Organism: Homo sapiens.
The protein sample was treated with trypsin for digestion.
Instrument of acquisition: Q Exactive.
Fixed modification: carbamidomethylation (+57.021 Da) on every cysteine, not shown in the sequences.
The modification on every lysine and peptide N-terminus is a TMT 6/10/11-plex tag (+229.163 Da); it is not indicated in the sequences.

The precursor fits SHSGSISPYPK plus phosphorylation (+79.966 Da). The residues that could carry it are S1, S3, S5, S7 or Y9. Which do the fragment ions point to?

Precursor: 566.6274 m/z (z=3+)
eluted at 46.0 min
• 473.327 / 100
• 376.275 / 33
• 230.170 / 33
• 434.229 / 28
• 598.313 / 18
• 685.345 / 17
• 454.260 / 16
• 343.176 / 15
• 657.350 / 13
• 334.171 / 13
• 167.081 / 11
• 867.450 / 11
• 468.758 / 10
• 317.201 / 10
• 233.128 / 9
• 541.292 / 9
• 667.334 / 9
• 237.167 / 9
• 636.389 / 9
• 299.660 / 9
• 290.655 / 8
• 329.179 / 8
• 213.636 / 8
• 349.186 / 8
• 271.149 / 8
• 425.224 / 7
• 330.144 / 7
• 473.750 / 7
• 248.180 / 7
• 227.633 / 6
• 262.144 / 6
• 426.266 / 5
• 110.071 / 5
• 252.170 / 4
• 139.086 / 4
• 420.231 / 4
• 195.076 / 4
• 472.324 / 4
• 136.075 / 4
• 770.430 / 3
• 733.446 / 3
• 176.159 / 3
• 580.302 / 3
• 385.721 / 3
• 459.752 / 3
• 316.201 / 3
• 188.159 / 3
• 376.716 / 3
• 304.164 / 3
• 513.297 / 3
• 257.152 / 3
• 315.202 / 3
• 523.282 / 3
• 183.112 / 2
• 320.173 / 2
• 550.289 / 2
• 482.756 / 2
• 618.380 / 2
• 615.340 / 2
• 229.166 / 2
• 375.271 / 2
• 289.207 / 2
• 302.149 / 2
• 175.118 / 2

The observation of b5^2 at 343.176 and b5 at 685.345 is consistent with S7 and inconsistent with S5. Take y3 at 636.389 and y4 at 733.446: this evidence fits S7 and not Y9. Judged by b5^2 at 343.176, b4 at 598.313 and b5 at 685.345, the fit is to S7 and not to S3. The position is S7, as in SHSGSIS[Phospho]PYPK.

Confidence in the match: 98%
Identified fragments: imm(H) (110.071), imm(Y) (136.075), b2^2 (227.633), whole tag (230.170), y2^2 (237.167), b3-H2O^2 (262.144), b3^2 (271.149), a1 (289.207), b4-H2O^2 (290.655), b4^2 (299.660), b1 (317.201), b5-H2O^2 (334.171), b5^2 (343.176), y1 (376.275), a2 (426.266), b7-H3PO4^2 (434.229), b2 (454.260), y2 (473.327), b8-H3PO4^2 (482.756), a3 (513.297), b3-H2O (523.282), b3 (541.292), b4-H2O (580.302), b4 (598.313), y3-H2O (618.380), y3 (636.389), a5 (657.350), b5-H2O (667.334), b5 (685.345), y4 (733.446), b7-H3PO4 (867.450)